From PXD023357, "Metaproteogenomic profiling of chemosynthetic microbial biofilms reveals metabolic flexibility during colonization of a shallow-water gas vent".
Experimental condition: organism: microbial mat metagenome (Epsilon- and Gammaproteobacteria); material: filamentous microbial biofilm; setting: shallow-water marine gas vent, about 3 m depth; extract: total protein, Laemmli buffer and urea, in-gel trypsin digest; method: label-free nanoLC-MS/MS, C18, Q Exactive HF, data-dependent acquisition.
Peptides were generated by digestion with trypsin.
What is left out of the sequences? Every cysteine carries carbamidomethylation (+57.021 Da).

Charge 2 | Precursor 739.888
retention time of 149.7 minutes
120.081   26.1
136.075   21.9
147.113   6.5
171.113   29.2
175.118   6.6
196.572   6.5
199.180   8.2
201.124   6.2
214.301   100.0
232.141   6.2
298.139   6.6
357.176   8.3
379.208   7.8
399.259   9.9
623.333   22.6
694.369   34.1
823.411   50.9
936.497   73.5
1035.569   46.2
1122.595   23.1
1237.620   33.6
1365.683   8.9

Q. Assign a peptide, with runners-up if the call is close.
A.
1) LGAN(+0.98)SVLEAMLFGR (firm, 99%)

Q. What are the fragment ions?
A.
y1: 175.118
y2: 232.141
y3: 379.208
y5: 623.333
y6: 694.369
y7: 823.411
y8: 936.497
y9: 1035.569
y10: 1122.595
y11: 1237.620
y13: 1365.683
b2: 171.113
b4: 357.176
Imm-F: 120.081

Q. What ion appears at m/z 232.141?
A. Identity of m/z 232.141: y2 - the last 2 residues (GR), charge 1+.

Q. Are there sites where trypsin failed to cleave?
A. None were missed.

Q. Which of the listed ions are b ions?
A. b2 and b4.